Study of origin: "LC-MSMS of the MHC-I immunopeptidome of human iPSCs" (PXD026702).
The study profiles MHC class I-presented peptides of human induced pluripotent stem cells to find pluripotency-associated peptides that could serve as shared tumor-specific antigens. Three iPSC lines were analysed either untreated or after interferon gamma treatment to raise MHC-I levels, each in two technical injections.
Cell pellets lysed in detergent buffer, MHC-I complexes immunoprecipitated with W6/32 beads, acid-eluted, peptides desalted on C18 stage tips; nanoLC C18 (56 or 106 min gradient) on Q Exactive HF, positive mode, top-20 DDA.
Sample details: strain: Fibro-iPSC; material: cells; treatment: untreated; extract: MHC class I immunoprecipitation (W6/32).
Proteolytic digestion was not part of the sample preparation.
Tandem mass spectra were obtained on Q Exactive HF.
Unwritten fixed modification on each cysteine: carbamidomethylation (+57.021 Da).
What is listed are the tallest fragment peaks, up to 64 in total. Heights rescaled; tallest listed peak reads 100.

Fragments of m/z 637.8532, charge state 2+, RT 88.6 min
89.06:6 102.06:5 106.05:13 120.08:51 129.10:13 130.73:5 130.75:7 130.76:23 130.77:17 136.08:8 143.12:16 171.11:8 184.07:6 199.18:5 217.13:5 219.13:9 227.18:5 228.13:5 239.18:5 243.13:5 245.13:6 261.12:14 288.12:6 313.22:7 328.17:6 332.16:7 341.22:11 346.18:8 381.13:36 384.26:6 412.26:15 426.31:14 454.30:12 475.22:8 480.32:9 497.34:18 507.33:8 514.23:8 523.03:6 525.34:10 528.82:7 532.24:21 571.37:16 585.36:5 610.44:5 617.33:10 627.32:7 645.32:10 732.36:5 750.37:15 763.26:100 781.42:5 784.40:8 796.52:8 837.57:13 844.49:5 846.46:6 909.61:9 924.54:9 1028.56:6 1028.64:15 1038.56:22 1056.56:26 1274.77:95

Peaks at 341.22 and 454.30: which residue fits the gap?
Measured gap 113.08 versus residue mass 113.08: a match to leucine or isoleucine (L/I).

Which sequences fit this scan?
LGLGLAPFTEGIS (99%)

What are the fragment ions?
102.06,imm(E)
106.05,y1
120.08,imm(F)
143.12,a2
171.11,b2
219.13,y2
228.13,internal GLG
288.12,internal TEG
313.22,a4
328.17,internal PFT-H2O
341.22,b4
346.18,internal PFT
426.31,a5
454.30,b5
475.22,internal PFTE
497.34,a6
507.33,b6-H2O
525.34,b6
532.24,internal PFTEG
645.32,internal PFTEGI
732.36,y7-H2O
750.37,y7
1038.56,b11-H2O

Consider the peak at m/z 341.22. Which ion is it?
The ion at m/z 341.22 is b4, corresponding to the first 4 residues (LGLG), charge 1+.

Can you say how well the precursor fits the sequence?
Error in ppm: 0.0 (calculated m/z 637.8532).

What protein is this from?
Apolipoprotein L2 (APOL2, Q9BQE5), residues 133 to 145.